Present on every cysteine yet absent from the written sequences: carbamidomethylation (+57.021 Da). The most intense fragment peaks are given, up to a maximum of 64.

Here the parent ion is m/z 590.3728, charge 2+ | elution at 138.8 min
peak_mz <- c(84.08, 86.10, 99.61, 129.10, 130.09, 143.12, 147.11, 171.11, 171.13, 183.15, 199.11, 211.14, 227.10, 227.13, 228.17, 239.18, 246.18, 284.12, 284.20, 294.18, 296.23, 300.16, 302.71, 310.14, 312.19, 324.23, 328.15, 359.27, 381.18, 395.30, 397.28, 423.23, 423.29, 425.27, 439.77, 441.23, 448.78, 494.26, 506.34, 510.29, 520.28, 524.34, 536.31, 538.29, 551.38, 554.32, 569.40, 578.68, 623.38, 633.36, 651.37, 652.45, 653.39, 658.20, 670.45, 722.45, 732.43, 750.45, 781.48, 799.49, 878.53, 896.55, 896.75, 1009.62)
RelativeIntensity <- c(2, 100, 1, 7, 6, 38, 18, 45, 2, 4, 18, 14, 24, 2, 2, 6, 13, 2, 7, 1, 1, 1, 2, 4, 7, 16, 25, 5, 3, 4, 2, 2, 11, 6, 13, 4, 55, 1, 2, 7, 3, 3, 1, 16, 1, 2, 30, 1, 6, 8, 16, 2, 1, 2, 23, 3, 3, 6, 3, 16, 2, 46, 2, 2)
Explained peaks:
* 147.11 = y1+ +K
* 246.18 = y2+ +V
* 359.27 = y3+ +I
* 569.40 = y5+ +PL
* 670.45 = y6+ +T
* 799.49 = y7+ +E
* 896.55 = y8+ +P
* 448.78 = y8++
* 1009.62 = y9+ +L
* 171.11 = b2+ +GL
* 284.20 = b3+ +L
* 510.29 = b5+ +PE
* 129.10 = y1-H2O+
* 130.09 = y1-NH3+
* 228.17 = y2-H2O+
* 781.48 = y7-H2O+
* 878.53 = y8-H2O+
* 439.77 = y8-H2O++
* 143.12 = a2+
* 183.15 = int. LP-CO
* 199.11 = int. TP
* 211.14 = int. LP
* 227.10 = int. PE
* 294.18 = int. TPL-H2O
* 310.14 = int. PET-H2O
* 312.19 = int. TPL
* 324.23 = int. LLP
* 328.15 = int. PET
* 423.29 = int. PLIV
* 425.27 = int. TPLI
* 441.23 = int. LPET
* 538.29 = int. PETPL
* 651.37 = int. PETPLI
* 84.08 = imm. K-NH3
* 86.10 = imm. L/I
Assignment: GLLPETPLIVK 99%
Mods: none; Molecular formula: C56H98N12O15; Precursor error: +3.0 ppm; Intensity explained: 89%; Bond coverage: 8 of 10; Neutral mass: 1178.731 Da; Order taken from the database: G1-L2, P7-L8

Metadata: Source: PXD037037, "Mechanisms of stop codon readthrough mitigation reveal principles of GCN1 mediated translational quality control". The study's record names Caenorhabditis elegans and Homo sapiens. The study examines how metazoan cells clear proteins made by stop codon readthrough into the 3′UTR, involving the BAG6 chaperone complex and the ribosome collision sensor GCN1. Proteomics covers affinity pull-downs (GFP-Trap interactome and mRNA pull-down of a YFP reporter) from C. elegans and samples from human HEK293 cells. Proteins were digested with trypsin. Setup: Q Exactive HF, HCD.